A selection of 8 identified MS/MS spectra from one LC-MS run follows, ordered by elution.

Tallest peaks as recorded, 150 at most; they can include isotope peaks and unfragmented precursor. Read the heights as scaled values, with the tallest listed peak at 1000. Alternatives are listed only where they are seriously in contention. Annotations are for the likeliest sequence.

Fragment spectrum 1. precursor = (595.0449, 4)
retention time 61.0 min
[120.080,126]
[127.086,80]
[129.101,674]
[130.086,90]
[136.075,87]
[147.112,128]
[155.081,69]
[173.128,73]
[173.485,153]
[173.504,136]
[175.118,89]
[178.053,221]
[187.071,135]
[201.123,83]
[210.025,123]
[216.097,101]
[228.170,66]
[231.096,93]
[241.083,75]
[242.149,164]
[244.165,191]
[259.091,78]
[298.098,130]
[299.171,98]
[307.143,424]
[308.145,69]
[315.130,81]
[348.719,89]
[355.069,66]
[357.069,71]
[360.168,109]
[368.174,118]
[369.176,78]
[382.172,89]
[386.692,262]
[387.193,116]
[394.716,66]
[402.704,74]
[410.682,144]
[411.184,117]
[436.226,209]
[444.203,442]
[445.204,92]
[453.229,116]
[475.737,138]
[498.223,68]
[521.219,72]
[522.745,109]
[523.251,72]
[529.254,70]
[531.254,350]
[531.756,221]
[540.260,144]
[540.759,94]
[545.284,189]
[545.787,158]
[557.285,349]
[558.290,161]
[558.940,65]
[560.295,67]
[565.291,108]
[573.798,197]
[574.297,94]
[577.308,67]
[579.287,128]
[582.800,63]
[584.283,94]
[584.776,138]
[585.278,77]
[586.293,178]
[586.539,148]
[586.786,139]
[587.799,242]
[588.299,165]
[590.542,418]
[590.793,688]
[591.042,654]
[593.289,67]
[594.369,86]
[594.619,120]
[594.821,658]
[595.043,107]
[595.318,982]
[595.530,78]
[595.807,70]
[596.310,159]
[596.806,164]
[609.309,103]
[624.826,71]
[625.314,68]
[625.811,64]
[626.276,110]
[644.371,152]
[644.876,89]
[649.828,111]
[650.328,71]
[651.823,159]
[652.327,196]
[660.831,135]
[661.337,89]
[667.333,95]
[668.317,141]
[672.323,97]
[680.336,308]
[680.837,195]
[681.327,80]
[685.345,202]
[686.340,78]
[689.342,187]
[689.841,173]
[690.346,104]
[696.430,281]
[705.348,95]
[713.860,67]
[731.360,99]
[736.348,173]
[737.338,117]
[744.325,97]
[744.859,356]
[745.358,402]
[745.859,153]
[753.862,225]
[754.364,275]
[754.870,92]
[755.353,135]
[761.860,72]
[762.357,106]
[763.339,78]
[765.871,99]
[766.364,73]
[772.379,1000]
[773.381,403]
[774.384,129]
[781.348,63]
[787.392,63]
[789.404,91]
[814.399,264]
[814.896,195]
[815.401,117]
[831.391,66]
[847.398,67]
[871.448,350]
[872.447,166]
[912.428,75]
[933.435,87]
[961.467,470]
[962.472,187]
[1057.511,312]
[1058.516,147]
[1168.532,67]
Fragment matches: 147.112 = y1+ | 307.143 = y2+ | 444.203 = y3+ | 557.285 = y4+ | 685.345 = y5+ | 772.379 = y6+ | 386.692 = y6++ | 871.448 = y7+ | 436.226 = y7++ | 1057.511 = y9+ | 529.254 = y9++ | 593.289 = y10++ | 649.828 = y11++ | 713.860 = y12++ | 259.091 = b2+ | 781.348 = b6+ | 540.260 = b9++ | 596.806 = b10++ | 660.831 = b11++ | 689.342 = b12++ | 753.862 = b13++ | 129.101 = y1-H2O+ | 130.086 = y1-NH3+ | 668.317 = y5-NH3+ | 754.364 = y6-H2O+ | 755.353 = y6-NH3+ | 1168.532 = y10-NH3+ | 584.283 = y10-H2O++ | 584.776 = y10-NH3++ | 705.348 = y12-NH3++ | 241.083 = b2-H2O+ | 498.223 = b4-H2O+ | 626.276 = b5-H2O+ | 763.339 = b6-H2O+ | 382.172 = b6-H2O++ | 410.682 = b7-H2O++ | 933.435 = b8-H2O+ | 531.254 = b9-H2O++ | 587.799 = b10-H2O++ | 651.823 = b11-H2O++ | 680.336 = b12-H2O++ | 744.859 = b13-H2O++ | 745.358 = b13-NH3++ | 231.096 = a2+ | 590.542 = prec-H2O++++ | 590.793 = prec-NH3++++ | 595.043 = prec++++ | 187.071 = internal GE | 216.097 = internal SQ | 242.149 = internal LQ | 298.098 = internal HC[Carbamidomethyl] | 299.171 = internal GLQ | 315.130 = internal QGE | 411.184 = internal LHC[Carbamidomethyl] | 308.145 = y2+ isotope | 387.193 = y6++ isotope | 445.204 = y3+ isotope | 531.756 = b9-H2O++ isotope | 540.759 = b9++ isotope | 558.290 = y4+ isotope | 585.278 = y10-NH3++ isotope | 588.299 = b10-H2O++ isotope | 591.042 = prec-NH3++++ isotope | 650.328 = y11++ isotope | 652.327 = b11-H2O++ isotope | 661.337 = b11++ isotope | 680.837 = b12-H2O++ isotope | 689.841 = b12++ isotope | 690.346 = b12++ 2nd isotope | 745.859 = b13-NH3++ isotope | 773.381 = y6+ isotope | 774.384 = y6+ 2nd isotope | 872.447 = y7+ isotope | 1058.516 = y9+ isotope
Sequence: EEKEQHGLQLQGEVSQLHC[Carbamidomethyl]K
Confidence: 0.99
Mass error: +0.5 ppm
From protein: Early endosome antigen 1 (Eea1, Q8BL66)
Position in protein: 403-422
Stretches of unproven order: K3-H6, G7-L8

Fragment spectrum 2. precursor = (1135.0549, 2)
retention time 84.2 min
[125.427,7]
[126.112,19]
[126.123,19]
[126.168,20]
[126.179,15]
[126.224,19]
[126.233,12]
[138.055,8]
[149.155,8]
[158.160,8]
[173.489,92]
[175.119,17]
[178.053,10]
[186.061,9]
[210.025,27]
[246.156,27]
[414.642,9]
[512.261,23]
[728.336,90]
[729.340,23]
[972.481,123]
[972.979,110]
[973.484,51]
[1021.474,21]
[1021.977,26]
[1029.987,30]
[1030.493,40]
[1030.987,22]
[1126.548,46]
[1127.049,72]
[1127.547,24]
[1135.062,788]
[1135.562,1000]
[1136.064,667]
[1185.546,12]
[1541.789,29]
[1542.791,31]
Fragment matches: 175.119 = y1+ | 246.156 = y2+ | 512.261 = y4+ | 728.336 = y6+ | 972.481 = y16++ | 1029.987 = y17++ | 1541.789 = b13+ | 1021.474 = y17-NH3++ | 1126.548 = prec-NH3++ | 1135.062 = prec++ | 729.340 = y6+ isotope | 972.979 = y16++ isotope | 973.484 = y16++ 2nd isotope | 1021.977 = y17-NH3++ isotope | 1030.493 = y17++ isotope | 1030.987 = y17++ 2nd isotope | 1127.049 = prec-NH3++ isotope | 1127.547 = prec-NH3++ 2nd isotope | 1135.562 = prec++ isotope | 1136.064 = prec++ 2nd isotope | 1542.791 = b13+ isotope
Sequence: IPDVQYVNRPFPDSEHEAR
Confidence: 0.90
Mass error: +1.3 ppm
From protein: Cis-aconitate decarboxylase (Acod1, P54987)
Position in protein: 314-332
Stretches of unproven order: I1-P2, V4-D13, S14-E15, H16-E17

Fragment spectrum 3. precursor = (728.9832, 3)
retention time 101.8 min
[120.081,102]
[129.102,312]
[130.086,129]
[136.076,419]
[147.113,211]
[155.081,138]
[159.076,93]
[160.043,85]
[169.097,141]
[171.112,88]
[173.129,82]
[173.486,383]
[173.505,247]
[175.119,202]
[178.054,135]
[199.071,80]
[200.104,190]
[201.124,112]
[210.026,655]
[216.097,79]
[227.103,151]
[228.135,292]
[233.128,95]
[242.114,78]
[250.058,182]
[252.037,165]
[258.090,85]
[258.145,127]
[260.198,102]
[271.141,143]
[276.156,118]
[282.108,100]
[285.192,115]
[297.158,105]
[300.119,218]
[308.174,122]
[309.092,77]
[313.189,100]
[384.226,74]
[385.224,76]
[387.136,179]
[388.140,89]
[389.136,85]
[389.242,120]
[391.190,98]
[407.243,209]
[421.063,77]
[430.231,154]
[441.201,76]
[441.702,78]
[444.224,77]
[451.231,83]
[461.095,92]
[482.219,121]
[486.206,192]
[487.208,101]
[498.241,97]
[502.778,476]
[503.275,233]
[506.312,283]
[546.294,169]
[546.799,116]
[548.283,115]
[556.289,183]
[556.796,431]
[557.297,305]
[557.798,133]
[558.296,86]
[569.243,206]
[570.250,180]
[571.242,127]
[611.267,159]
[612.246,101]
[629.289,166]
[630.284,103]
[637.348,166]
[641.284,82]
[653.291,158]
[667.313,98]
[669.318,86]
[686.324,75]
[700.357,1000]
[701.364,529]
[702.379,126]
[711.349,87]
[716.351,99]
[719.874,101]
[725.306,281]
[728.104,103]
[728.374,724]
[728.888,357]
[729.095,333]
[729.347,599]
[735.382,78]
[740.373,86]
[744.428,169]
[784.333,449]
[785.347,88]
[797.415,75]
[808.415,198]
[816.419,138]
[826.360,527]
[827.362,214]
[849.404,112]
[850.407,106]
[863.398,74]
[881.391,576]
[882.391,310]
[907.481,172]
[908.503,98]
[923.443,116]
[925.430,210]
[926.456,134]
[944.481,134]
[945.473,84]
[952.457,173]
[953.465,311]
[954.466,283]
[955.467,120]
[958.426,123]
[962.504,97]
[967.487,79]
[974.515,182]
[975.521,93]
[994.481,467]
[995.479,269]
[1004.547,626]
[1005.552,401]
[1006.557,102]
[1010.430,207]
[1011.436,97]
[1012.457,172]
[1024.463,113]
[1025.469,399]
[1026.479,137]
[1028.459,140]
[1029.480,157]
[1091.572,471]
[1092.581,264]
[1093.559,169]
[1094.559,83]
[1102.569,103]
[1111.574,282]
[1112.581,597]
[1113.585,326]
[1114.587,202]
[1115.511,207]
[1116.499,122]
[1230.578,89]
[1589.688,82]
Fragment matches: 175.119 = y1+ | 482.219 = y3+ | 611.267 = y4+ | 725.306 = y5+ | 826.360 = y6+ | 925.430 = y7+ | 1012.457 = y8+ | 1028.459 = y17++ | 451.231 = b4+ | 653.291 = b6+ | 784.333 = b7+ | 881.391 = b8+ | 441.201 = b8++ | 1010.430 = b9+ | 120.081 = immonium F | 136.076 = immonium Y | 441.702 = b8++ isotope | 827.362 = y6+ isotope | 882.391 = b8+ isotope | 1011.436 = b9+ isotope
Sequence: ELHASDMPEYSVTNEFC[Carbamidomethyl]R
Confidence: 0.99
Mass error: +1.2 ppm
From protein: Dedicator of cytokinesis protein 10 (Dock10, Q8BZN6)
Position in protein: 1132-1149
Stretches of unproven order: L2-A4, S5-D6, F16-C17

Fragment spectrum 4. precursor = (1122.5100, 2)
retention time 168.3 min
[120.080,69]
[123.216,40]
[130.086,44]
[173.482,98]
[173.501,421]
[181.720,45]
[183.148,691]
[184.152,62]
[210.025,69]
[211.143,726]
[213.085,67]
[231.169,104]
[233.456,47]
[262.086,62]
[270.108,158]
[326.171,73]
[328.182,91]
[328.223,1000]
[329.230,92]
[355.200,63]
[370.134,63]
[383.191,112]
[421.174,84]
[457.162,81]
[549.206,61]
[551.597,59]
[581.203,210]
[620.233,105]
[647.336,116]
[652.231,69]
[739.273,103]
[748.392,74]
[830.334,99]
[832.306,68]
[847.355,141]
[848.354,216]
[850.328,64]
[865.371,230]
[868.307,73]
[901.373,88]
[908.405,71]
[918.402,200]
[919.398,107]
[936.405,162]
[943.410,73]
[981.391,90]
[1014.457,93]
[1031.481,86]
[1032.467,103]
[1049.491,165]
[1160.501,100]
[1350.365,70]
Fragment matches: 231.169 = y2+ | 328.223 = y3+ | 647.336 = y6+ | 748.392 = y7+ | 908.405 = y8+ | 865.371 = b9+ | 936.405 = b10+ | 1049.491 = b11+ | 370.134 = b5-H2O+ | 457.162 = b6-H2O+ | 620.233 = b7-H2O+ | 847.355 = b9-H2O+ | 848.354 = b9-NH3+ | 918.402 = b10-H2O+ | 1031.481 = b11-H2O+ | 1032.467 = b11-NH3+ | 1160.501 = b12-H2O+ | 183.148 = internal PI-CO | 211.143 = internal PI | 213.085 = internal DP | 262.086 = internal C[Carbamidomethyl]T | 270.108 = internal GDP | 326.171 = internal DPI | 383.191 = internal GDPI | 421.174 = internal TFGD | 120.080 = immonium F | 184.152 = internal PI-CO isotope | 329.230 = y3+ isotope | 919.398 = b10-H2O+ isotope
Sequence: GGTGDSYNLAIESAC[Carbamidomethyl]TFGDPIV
Confidence: 0.90
Mass error: +0.1 ppm
From protein: Cathepsin Z (Ctsz, Q9WUU7)
Position in protein: 285-306
Stretches of unproven order: G1-L9, E12-A14, F17-D19, I21-V22

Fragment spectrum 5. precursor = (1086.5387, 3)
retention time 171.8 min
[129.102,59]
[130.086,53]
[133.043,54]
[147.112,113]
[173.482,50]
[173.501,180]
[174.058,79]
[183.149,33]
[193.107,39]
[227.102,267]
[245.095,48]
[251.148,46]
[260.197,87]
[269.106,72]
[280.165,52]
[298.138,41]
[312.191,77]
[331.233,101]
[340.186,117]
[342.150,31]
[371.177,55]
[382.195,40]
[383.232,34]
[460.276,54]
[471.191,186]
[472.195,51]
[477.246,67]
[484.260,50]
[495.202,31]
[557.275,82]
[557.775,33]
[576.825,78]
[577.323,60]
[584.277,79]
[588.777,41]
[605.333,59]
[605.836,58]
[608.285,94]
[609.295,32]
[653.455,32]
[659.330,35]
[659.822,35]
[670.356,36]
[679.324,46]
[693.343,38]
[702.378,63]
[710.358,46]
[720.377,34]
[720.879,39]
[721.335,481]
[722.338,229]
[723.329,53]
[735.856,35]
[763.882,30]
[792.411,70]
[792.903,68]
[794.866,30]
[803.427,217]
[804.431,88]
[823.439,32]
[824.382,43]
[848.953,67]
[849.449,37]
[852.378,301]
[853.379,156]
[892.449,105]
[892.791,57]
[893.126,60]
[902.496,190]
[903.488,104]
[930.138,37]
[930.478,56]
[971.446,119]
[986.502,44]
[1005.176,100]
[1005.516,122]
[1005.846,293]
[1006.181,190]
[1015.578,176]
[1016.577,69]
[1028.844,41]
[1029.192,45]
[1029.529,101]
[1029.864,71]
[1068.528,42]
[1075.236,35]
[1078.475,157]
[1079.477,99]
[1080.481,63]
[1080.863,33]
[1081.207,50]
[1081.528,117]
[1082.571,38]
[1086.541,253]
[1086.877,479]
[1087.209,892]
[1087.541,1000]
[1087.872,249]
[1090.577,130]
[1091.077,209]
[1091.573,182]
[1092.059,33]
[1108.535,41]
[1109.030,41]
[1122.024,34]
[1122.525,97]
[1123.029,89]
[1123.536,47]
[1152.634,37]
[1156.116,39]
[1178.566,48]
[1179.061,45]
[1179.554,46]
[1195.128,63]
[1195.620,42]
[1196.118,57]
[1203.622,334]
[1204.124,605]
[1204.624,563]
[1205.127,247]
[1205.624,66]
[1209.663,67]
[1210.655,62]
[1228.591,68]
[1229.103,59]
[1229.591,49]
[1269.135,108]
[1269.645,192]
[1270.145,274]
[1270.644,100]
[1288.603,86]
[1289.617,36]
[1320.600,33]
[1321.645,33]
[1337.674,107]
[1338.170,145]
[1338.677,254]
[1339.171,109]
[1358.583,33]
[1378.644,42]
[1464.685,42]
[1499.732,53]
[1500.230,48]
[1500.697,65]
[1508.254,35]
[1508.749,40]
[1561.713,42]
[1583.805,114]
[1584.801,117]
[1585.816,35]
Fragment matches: 147.112 = y1+ | 260.197 = y2+ | 331.233 = y3+ | 460.276 = y4+ | 702.378 = y6+ | 803.427 = y7+ | 902.496 = y8+ | 1015.578 = y9+ | 1152.634 = y10+ | 576.825 = y10++ | 1209.663 = y11+ | 605.333 = y11++ | 720.377 = y13++ | 763.882 = y14++ | 1583.805 = y15+ | 792.411 = y15++ | 848.953 = y16++ | 1090.577 = y20++ | 1203.622 = y22++ | 1269.135 = y23++ | 1337.674 = y24++ | 1005.176 = y27+++ | 174.058 = b1+ | 245.095 = b2+ | 342.150 = b3+ | 471.191 = b4+ | 584.277 = b5+ | 721.335 = b6+ | 852.378 = b7+ | 1078.475 = b9+ | 1288.603 = b11+ | 1561.713 = b13+ | 1122.024 = b20++ | 1178.566 = b21++ | 1499.732 = b27++ | 129.102 = y1-H2O+ | 130.086 = y1-NH3+ | 1195.128 = y22-NH3++ | 693.343 = a6+ | 824.382 = a7+ | 1080.863 = prec-NH3+++ | 1086.541 = prec+++ | 227.102 = internal PE | 251.148 = internal IH | 269.106 = internal HM | 298.138 = internal APE | 340.186 = internal PEI | 371.177 = internal PLC[Carbamidomethyl] | 477.246 = internal PEIH | 484.260 = internal PLC[Carbamidomethyl]L | 495.202 = internal HMPE | 608.285 = internal PEIHM | 710.358 = internal PEPLC[Carbamidomethyl]L | 133.043 = immonium C(cam) | 472.195 = b4+ isotope | 577.323 = y10++ isotope | 605.836 = y11++ isotope | 720.879 = y13++ isotope | 722.338 = b6+ isotope | 804.431 = y7+ isotope | 849.449 = y16++ isotope | 853.379 = b7+ isotope | 1005.516 = y27+++ isotope | 1005.846 = y27+++ 2nd isotope | 1006.181 = y27+++ 3rd isotope | 1016.577 = y9+ isotope | 1079.477 = b9+ isotope | 1080.481 = b9+ 2nd isotope | 1086.877 = prec+++ isotope | 1087.209 = prec+++ 2nd isotope | 1087.541 = prec+++ 3rd isotope | 1091.077 = y20++ isotope | 1091.573 = y20++ 2nd isotope | 1179.061 = b21++ isotope | 1179.554 = b21++ 2nd isotope | 1195.620 = y22-NH3++ isotope | 1196.118 = y22-NH3++ 2nd isotope | 1204.124 = y22++ isotope | 1204.624 = y22++ 2nd isotope | 1205.127 = y22++ 3rd isotope | 1210.655 = y11+ isotope | 1269.645 = y23++ isotope | 1270.145 = y23++ 2nd isotope | 1270.644 = y23++ 3rd isotope | 1289.617 = b11+ isotope | 1338.170 = y24++ isotope | 1338.677 = y24++ 2nd isotope | 1339.171 = y24++ 3rd isotope | 1500.230 = b27++ isotope | 1584.801 = y15+ isotope | 1585.816 = y15+ 2nd isotope
Sequence: [Acetyl]-MAPEIHMPEPLC[Carbamidomethyl]LIGSTEGHLVTNQEALK
Confidence: 0.99
Mass error: +0.4 ppm
From protein: Guanylate-binding protein 5 (Gbp5, Q8CFB4)
Position in protein: 1-29
Stretches of unproven order: P8-E9, P10-L11, C12-L13, T17-E18, N24-Q25

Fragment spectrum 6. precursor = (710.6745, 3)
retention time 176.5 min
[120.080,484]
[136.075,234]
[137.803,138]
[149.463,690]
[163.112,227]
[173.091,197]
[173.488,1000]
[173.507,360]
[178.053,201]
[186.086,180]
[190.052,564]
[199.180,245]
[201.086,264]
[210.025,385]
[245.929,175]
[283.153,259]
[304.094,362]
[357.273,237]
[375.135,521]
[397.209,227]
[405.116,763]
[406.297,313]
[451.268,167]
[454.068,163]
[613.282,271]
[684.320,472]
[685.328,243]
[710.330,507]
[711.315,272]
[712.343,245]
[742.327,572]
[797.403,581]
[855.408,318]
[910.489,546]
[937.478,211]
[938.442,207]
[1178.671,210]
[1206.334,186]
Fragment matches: 397.209 = y3+ | 613.282 = y5+ | 684.320 = y6+ | 797.403 = y7+ | 910.489 = y8+ | 190.052 = b1+ | 304.094 = b2+ | 375.135 = b3+ | 120.080 = immonium F | 136.075 = immonium Y | 685.328 = y6+ isotope
Sequence: [Acetyl]-M[Oxidation]NAAAEAEFNILLATDSYK
Confidence: 0.90
Mass error: +1.4 ppm
From protein: Nicotinamide phosphoribosyltransferase (Nampt, Q99KQ4)
Position in protein: 1-19
Stretches of unproven order: A4-I11, T15-D16, S17-K19

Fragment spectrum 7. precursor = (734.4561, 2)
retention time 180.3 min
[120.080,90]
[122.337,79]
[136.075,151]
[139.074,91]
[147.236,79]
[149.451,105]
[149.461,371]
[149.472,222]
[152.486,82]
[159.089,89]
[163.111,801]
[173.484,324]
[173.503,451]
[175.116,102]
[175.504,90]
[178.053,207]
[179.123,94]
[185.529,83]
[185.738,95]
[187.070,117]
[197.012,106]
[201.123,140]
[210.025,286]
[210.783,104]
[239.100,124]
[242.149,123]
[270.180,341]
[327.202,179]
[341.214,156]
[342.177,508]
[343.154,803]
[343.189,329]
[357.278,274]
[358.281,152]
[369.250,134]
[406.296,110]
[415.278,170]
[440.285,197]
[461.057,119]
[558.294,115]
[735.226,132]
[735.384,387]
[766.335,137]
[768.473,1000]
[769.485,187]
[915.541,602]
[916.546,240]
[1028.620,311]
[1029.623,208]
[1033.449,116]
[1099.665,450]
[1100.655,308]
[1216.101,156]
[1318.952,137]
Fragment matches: 175.116 = y1+ | 768.473 = y7+ | 915.541 = y8+ | 1028.620 = y9+ | 1099.665 = y10+ | 270.180 = b3+ | 369.250 = b4+ | 440.285 = b5+ | 327.202 = internal GVVA | 120.080 = immonium F | 916.546 = y8+ isotope | 1029.623 = y9+ isotope
Sequence: IGVVAIFPVLGNLR
Confidence: 0.90
Mass error: +0.2 ppm
From protein: Interferon-gamma-inducible GTPase Ifgga4 protein (F830016B08Rik, G3UWE2)
Position in protein: 289-302
Stretches of unproven order: I1-V3, P8-L13

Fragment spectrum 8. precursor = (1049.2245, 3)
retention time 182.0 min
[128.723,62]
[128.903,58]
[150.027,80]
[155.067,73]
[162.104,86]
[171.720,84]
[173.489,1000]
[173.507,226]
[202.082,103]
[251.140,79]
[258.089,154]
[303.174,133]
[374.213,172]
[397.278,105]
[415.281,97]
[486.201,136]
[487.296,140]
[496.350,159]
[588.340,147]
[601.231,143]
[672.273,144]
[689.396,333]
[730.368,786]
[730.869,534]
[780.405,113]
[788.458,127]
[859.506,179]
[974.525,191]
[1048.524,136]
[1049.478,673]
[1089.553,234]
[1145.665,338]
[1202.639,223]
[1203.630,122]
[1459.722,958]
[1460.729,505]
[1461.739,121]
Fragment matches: 303.174 = y2+ | 374.213 = y3+ | 487.296 = y4+ | 588.340 = y5+ | 689.396 = y6+ | 788.458 = y7+ | 859.506 = y8+ | 974.525 = y9+ | 1089.553 = y10+ | 1202.639 = y11+ | 1459.722 = y13+ | 730.368 = y13++ | 397.278 = b4+ | 496.350 = b5+ | 1145.665 = b11+ | 202.082 = internal NS | 258.089 = internal PC[Carbamidomethyl] | 486.201 = internal PC[Carbamidomethyl]LD | 601.231 = internal PC[Carbamidomethyl]LDD | 730.869 = y13++ isotope | 1460.729 = y13+ isotope | 1461.739 = y13+ 2nd isotope
Sequence: LGILVTTYVNAINSGAVPC[Carbamidomethyl]LDDAVTTLAQR
Confidence: 0.90
Mass error: +0.9 ppm
Stretches of unproven order: L1-L4, T6-A11, I12-V17, P18-C19, Q29-R30

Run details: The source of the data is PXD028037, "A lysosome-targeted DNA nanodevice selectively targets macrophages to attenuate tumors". The sample is from Mus musculus. enzyme=trypsin. Setup: Orbitrap Fusion Lumos, HCD.